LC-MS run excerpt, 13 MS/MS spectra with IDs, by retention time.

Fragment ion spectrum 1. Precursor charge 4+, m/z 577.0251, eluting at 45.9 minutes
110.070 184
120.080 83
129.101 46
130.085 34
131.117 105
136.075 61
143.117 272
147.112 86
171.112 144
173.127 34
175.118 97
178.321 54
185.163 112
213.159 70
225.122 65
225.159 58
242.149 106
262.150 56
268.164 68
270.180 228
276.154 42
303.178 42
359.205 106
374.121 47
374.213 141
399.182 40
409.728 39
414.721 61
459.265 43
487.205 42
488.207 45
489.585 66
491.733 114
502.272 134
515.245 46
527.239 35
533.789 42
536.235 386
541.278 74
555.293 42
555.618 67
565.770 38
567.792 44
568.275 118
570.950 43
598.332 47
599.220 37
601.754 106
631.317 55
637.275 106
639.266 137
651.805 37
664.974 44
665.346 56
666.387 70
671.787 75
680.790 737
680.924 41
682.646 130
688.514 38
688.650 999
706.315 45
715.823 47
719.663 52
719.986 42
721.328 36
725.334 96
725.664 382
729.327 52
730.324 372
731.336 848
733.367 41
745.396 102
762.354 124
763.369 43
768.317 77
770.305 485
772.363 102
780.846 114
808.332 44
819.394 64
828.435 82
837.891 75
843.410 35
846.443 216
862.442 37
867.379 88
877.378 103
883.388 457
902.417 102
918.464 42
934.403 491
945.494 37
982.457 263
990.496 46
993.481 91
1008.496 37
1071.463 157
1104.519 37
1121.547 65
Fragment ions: 175.118 is y(1), 303.178 is y(2), 374.213 is y(3), 502.272 is y(4), 631.317 is y(5), 762.354 is y(6), 877.378 is y(7), 934.403 is y(8), 1071.463 is y(9), 536.235 is y(9)²⁺, 601.754 is y(10)²⁺, 637.275 is y(11)²⁺, 680.790 is y(12)²⁺, 730.324 is y(13)²⁺, 780.846 is y(14)²⁺, 664.974 is y(17)³⁺, 688.650 is y(18)³⁺, 731.336 is y(19)³⁺, 242.149 is b(2), 598.332 is b(5), 745.396 is b(6), 846.443 is b(7), 772.363 is b(14)²⁺, 515.245 is b(14)³⁺, 837.891 is b(15)²⁺, 902.417 is b(16)²⁺, 671.787 is y(12)-H2O²⁺, 721.328 is y(13)-H2O²⁺, 225.122 is b(2)-NH3, 828.435 is b(7)-H2O, 414.721 is b(7)-H2O²⁺, 763.369 is b(14)-H2O²⁺, 110.070 is imm H, 120.080 is imm F
Candidate peptides:
  LQAREFTVSAMHGDMEQAQR (firm)
Precursor mass error: -1.1 ppm
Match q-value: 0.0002
Order not shown by the fragments: R4-E5

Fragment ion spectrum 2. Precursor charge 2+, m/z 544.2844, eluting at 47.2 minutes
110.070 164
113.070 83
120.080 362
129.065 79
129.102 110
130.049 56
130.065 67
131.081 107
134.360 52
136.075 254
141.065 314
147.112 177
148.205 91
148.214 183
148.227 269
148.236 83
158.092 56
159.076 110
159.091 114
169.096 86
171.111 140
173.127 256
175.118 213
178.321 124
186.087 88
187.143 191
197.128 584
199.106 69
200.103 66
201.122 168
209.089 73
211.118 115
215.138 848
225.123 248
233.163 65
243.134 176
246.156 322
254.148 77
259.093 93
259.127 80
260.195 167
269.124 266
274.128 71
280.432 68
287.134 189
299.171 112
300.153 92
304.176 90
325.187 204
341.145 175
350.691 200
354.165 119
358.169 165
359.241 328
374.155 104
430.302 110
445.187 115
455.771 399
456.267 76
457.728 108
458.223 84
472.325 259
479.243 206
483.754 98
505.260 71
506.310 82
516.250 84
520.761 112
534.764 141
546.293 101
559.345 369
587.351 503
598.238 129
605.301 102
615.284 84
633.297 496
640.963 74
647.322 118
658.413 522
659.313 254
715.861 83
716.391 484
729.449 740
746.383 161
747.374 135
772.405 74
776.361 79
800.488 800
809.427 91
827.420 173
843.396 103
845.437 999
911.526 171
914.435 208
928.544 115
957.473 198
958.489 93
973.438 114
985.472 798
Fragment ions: 175.118 is y(1), 246.156 is y(2), 359.241 is y(3), 472.325 is y(4), 587.351 is y(5), 716.391 is y(6), 845.437 is y(7), 243.134 is b(2), 158.092 is y(1)-NH3, 827.420 is y(7)-H2O, 225.123 is b(2)-H2O, 354.165 is b(3)-H2O, 598.238 is b(5)-H2O, 215.138 is a(2)
Candidate peptides:
  EIEEDIIAR (firm)
Precursor mass error: -1.3 ppm
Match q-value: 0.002
Order not shown by the fragments: E1-I2

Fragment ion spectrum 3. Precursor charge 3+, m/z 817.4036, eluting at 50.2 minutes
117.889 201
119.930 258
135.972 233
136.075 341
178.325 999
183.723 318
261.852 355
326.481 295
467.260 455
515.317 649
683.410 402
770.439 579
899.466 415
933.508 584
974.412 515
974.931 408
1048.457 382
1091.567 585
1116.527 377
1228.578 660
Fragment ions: 515.317 is y(5), 683.410 is y(7), 770.439 is y(8), 933.508 is y(9), 467.260 is y(9)²⁺, 1091.567 is y(11), 899.466 is b(9), 1228.578 is b(13), 136.075 is imm Y
Candidate peptides:
  RIGEGDTGLNTGGMGTYSPAPVATK (good)
Precursor mass error: -0.7 ppm
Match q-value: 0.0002
Order not shown by the fragments: R1-L9, N10-G13, G15-T16, P19-A20, P21-K25

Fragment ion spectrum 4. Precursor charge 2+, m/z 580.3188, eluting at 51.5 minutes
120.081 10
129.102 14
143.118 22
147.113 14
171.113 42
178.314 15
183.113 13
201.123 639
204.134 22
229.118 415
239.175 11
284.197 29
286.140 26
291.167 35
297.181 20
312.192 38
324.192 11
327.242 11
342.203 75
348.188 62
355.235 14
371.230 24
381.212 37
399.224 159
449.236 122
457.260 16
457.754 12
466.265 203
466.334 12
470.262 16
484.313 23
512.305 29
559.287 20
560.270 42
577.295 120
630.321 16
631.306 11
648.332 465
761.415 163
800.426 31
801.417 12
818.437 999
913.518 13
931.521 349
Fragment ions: 147.113 is y(1), 204.134 is y(2), 291.167 is y(3), 348.188 is y(4), 449.236 is y(5), 577.295 is y(6), 648.332 is y(7), 761.415 is y(8), 381.212 is y(8)²⁺, 818.437 is y(9), 931.521 is y(10), 466.265 is y(10)²⁺, 229.118 is b(2), 342.203 is b(3), 399.224 is b(4), 512.305 is b(5), 129.102 is y(1)-H2O, 559.287 is y(6)-H2O, 560.270 is y(6)-NH3, 630.321 is y(7)-H2O, 631.306 is y(7)-NH3, 800.426 is y(9)-H2O, 801.417 is y(9)-NH3, 913.518 is y(10)-H2O, 457.260 is y(10)-H2O²⁺, 457.754 is y(10)-NH3²⁺, 324.192 is b(3)-H2O, 201.123 is a(2), 371.230 is a(4), 484.313 is a(5), 143.118 is internal-IG-CO, 171.113 is internal-IG, 284.197 is internal-IIG, 355.235 is internal-IGLA
Candidate peptides:
  DIIGLAQTGSGK (firm)
Precursor mass error: -1.2 ppm
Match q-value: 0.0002
Order not shown by the fragments: D1-I2

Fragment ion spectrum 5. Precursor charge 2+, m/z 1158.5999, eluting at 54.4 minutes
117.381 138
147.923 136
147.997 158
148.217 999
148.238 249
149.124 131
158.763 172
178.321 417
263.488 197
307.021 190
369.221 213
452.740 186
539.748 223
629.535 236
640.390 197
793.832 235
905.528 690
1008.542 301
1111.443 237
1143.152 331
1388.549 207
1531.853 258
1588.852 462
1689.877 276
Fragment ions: 369.221 is y(3), 640.390 is y(6), 905.528 is y(9), 1531.853 is y(15), 1588.852 is y(16), 1689.877 is y(17), 1008.542 is y(21)²⁺
Candidate peptides:
  AAASPASATGPSLSQNPPAALSPPR (good)
Precursor mass error: -0.7 ppm
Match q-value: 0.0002
Source protein: Proteophosphoglycan ppg4 (FGENESH: predicted gene_3.141, A0A0K3C804)
Position in protein: 393-417
Order not shown by the fragments: A1-S4, P5-A8, P11-N16, P17-A19, A20-S22, P23-R25

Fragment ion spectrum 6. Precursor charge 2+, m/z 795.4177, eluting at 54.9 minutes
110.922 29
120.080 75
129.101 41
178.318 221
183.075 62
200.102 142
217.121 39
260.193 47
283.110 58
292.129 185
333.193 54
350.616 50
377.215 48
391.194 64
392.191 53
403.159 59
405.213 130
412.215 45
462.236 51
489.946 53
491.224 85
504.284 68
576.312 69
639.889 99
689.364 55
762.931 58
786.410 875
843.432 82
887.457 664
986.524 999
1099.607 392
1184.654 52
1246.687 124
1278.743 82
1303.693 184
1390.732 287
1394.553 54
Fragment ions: 689.364 is y(6), 786.410 is y(7), 887.457 is y(8), 986.524 is y(9), 1099.607 is y(10), 1246.687 is y(11), 1303.693 is y(12), 1390.732 is y(13), 200.102 is b(2), 491.224 is b(5), 183.075 is b(2)-NH3, 292.129 is internal-SGF, 405.213 is internal-SGFI, 120.080 is imm F
Candidate peptides:
  AQSGFIVTPGSEQIR (firm)
Precursor mass error: -0.0 ppm
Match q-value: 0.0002
Order not shown by the fragments: A1-Q2, G10-R15

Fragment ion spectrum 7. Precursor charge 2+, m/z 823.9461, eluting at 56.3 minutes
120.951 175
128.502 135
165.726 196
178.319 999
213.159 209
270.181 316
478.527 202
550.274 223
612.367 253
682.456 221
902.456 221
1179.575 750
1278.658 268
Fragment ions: 902.456 is y(8), 1179.575 is y(10), 1278.658 is y(11), 213.159 is b(2), 270.181 is b(3)
Candidate peptides:
  IVGVVYNASNNELVR (good)
Precursor mass error: -0.7 ppm
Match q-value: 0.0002
Order not shown by the fragments: I1-V2, Y6-N7, A8-R15

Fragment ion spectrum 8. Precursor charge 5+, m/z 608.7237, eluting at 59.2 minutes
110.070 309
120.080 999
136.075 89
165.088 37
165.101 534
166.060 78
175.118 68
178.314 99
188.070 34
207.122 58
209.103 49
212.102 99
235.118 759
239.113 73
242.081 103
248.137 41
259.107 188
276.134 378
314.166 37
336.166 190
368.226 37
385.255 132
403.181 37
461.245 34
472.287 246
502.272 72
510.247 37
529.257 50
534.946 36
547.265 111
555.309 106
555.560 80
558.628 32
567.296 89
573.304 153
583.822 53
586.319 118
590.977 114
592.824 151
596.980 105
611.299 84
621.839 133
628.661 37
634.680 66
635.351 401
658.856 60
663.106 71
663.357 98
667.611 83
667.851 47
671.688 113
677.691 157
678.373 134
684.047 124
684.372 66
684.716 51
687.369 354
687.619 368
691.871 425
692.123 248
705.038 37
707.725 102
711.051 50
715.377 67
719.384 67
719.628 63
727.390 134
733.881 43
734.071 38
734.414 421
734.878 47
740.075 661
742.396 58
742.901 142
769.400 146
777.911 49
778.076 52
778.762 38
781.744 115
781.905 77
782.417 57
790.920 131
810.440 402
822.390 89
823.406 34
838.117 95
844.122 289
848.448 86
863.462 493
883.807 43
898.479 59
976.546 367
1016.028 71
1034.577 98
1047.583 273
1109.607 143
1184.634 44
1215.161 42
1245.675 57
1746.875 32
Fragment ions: 175.118 is y(1), 385.255 is y(3), 472.287 is y(4), 635.351 is y(5), 734.414 is y(6), 863.462 is y(7), 976.546 is y(8), 1047.583 is y(9), 1184.634 is y(10), 592.824 is y(10)²⁺, 684.047 is y(18)³⁺, 707.725 is y(19)³⁺, 1109.607 is y(20)²⁺, 740.075 is y(20)³⁺, 1215.161 is y(22)²⁺, 810.440 is y(22)³⁺, 844.122 is y(23)³⁺, 276.134 is b(2), 510.247 is b(4), 611.299 is b(5), 822.390 is b(7), 769.400 is b(21)³⁺, 368.226 is y(3)-NH3, 583.822 is y(10)-H2O²⁺, 259.107 is b(2)-NH3, 403.181 is b(7)-NH3²⁺, 248.137 is a(2), 207.122 is internal-PH-CO, 209.103 is internal-HA, 212.102 is internal-PN, 235.118 is internal-PH, 239.113 is internal-HT, 336.166 is internal-PHT, 547.265 is internal-PHTPN, 110.070 is imm H, 120.080 is imm F, 136.075 is imm Y
Candidate peptides:
  FQPHTPNPATRPQNVGIHAIEVYSPLR (firm)
Precursor mass error: -0.6 ppm
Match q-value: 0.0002
Order not shown by the fragments: F1-Q2, P3-H4, P6-N7, T10-I17, P25-L26

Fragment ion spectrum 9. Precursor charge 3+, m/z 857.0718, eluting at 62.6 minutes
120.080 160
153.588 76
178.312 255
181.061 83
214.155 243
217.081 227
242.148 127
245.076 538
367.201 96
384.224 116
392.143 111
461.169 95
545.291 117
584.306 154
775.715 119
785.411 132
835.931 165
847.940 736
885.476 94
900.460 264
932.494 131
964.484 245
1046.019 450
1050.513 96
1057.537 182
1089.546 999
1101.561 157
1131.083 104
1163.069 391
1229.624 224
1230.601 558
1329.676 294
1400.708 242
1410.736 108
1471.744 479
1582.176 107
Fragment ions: 584.306 is y(5), 545.291 is y(10)²⁺, 1410.736 is y(13), 835.931 is y(15)²⁺, 900.460 is y(16)²⁺, 964.484 is y(17)²⁺, 1046.019 is y(18)²⁺, 1089.546 is y(19)²⁺, 1163.069 is y(20)²⁺, 775.715 is y(20)³⁺, 245.076 is b(2), 392.143 is b(3), 932.494 is y(17)-CH4SO²⁺, 1057.537 is y(19)-CH4SO²⁺, 461.169 is b(4)-H2O, 217.081 is a(2), 120.080 is imm F
Candidate peptides:
  DEFSYQEM[Oxidation]IAHLPLASHPNPEK (good)
Precursor mass error: -0.7 ppm
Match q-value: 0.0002
Order not shown by the fragments: D1-E2, M8-I9, A10-L12, P13-H17, P18-K22

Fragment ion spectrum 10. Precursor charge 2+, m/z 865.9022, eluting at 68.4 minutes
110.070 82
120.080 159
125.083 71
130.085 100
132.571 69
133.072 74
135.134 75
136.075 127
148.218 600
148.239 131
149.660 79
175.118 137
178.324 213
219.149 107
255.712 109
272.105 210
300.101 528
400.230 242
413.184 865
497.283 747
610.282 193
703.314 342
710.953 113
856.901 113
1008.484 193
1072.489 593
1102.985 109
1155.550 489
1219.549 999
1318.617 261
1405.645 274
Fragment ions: 175.118 is y(1), 400.230 is y(4), 497.283 is y(5), 1072.489 is y(10), 1219.549 is y(11), 610.282 is y(11)²⁺, 1318.617 is y(12), 300.101 is b(2), 413.184 is b(3), 1008.484 is y(10)-CH4SO, 1155.550 is y(11)-CH4SO, 272.105 is a(2), 856.901 is parent-H2O²⁺, 120.080 is imm F
Candidate peptides:
  C[Nethylmaleimide]ALVFGQM[Oxidation]NEPPGAR (firm)
Precursor mass error: -1.0 ppm
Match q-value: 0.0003
Order not shown by the fragments: C1-A2, G6-E10, P12-A14

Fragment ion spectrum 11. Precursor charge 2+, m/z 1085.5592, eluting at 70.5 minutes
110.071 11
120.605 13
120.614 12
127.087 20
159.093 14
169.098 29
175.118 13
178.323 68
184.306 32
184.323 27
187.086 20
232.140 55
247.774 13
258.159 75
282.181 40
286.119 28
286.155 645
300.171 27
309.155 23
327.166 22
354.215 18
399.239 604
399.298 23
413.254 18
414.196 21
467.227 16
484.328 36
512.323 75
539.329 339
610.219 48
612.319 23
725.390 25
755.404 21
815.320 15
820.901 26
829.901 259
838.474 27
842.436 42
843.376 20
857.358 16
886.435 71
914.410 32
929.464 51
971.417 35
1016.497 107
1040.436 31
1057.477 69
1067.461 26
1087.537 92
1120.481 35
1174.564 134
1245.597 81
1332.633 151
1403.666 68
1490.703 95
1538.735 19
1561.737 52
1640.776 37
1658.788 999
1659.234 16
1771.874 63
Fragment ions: 175.118 is y(1), 232.140 is y(2), 539.329 is y(5), 755.404 is y(7), 842.436 is y(8), 929.464 is y(9), 1016.497 is y(10), 1087.537 is y(11), 1174.564 is y(12), 1245.597 is y(13), 1332.633 is y(14), 1403.666 is y(15), 1490.703 is y(16), 1561.737 is y(17), 1658.788 is y(18), 829.901 is y(18)²⁺, 1771.874 is y(19), 886.435 is y(19)²⁺, 286.155 is b(2), 399.239 is b(3), 512.323 is b(4), 838.474 is b(8), 1640.776 is y(18)-H2O, 820.901 is y(18)-H2O²⁺, 258.159 is a(2), 484.328 is a(4), 169.098 is internal-PA, 282.181 is internal-IPA, 300.171 is internal-WI, 327.166 is internal-PASA, 413.254 is internal-WII, 414.196 is internal-PASAS, 159.093 is imm W
Candidate peptides:
  VWIIPASASASASSSSEPPIGR (firm)
Precursor mass error: -1.3 ppm
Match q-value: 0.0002
Source protein: Ribosomal protein S9/S16-domain containing protein (FGENESH: predicted gene_3.396, A0A0K3C8M3)
Position in protein: 262-283
Order not shown by the fragments: V1-W2, S16-E17, P18-I20

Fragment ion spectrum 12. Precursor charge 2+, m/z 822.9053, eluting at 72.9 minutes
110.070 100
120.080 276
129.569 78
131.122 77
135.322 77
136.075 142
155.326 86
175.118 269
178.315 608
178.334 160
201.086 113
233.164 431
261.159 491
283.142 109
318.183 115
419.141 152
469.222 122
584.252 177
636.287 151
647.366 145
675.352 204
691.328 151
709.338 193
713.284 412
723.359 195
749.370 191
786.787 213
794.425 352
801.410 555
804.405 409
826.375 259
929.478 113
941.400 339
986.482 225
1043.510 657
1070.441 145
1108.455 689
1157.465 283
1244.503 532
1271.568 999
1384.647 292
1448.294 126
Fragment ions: 175.118 is y(1), 801.410 is y(7), 929.478 is y(9), 986.482 is y(10), 1043.510 is y(11), 1271.568 is y(12), 636.287 is y(12)²⁺, 1384.647 is y(13), 749.370 is y(14)²⁺, 261.159 is b(2), 233.164 is a(2), 201.086 is internal-EA, 283.142 is internal-GGAP, 120.080 is imm F
Candidate peptides:
  FLIC[Nethylmaleimide]GGGAPEIEASR (firm)
Precursor mass error: -1.0 ppm
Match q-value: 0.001
Order not shown by the fragments: G7-A8, P9-S14

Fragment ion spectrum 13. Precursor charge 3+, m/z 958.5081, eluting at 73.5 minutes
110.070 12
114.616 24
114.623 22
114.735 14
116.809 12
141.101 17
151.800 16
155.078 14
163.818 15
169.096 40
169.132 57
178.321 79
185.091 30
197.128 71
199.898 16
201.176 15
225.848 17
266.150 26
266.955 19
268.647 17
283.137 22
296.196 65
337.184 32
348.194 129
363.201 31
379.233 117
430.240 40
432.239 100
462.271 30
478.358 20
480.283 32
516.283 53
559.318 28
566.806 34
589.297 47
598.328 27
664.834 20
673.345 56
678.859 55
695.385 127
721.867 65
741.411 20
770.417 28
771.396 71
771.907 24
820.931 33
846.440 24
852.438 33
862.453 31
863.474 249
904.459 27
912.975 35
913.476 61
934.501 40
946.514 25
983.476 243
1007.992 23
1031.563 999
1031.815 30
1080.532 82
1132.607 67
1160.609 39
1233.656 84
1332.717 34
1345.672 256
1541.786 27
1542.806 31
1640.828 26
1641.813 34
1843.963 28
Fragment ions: 430.240 is y(4), 598.328 is y(6), 695.385 is y(7), 348.194 is y(7)²⁺, 863.474 is y(9), 432.239 is y(9)²⁺, 934.501 is y(10), 1031.563 is y(11), 516.283 is y(11)²⁺, 1132.607 is y(12), 566.806 is y(12)²⁺, 1233.656 is y(13), 1332.717 is y(14), 283.137 is b(3), 852.438 is b(8), 983.476 is b(9), 1080.532 is b(10), 589.297 is b(11)²⁺, 1345.672 is b(13), 673.345 is b(13)²⁺, 721.867 is b(14)²⁺, 1541.786 is b(15), 771.396 is b(15)²⁺, 820.931 is b(16)²⁺, 846.440 is y(9)-NH3, 664.834 is b(13)-NH3²⁺, 862.453 is b(17)-H2O²⁺, 912.975 is b(18)-H2O²⁺, 913.476 is b(18)-NH3²⁺, 141.101 is internal-PA-CO, 169.096 is internal-PA, 169.132 is internal-PV-CO, 197.128 is internal-PV, 266.150 is internal-PPA, 296.196 is internal-PVV, 337.184 is internal-PAPA, 363.201 is internal-PPPA, 462.271 is internal-PPAPV, 559.318 is internal-PPPAPV, 110.070 is imm H
Candidate peptides:
  ANPLTFAHMPPPAPVVTTPAPAPPAPASR (firm)
Precursor mass error: -1.2 ppm
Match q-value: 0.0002
Order not shown by the fragments: A1-P3, L4-H8, P12-A13, P21-A22, P24-A25, P26-R29

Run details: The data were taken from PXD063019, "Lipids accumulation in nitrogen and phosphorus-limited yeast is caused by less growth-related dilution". Species in the dataset: Yarrowia lipolytica and Rhodotorula toruloides. Conditions of this sample: strain: IFO0880; material: cells; method: label-free data-dependent acquisition, Orbitrap Fusion Lumos. The protein sample was treated with trypsin for digestion. The data were collected using HCD fragmentation.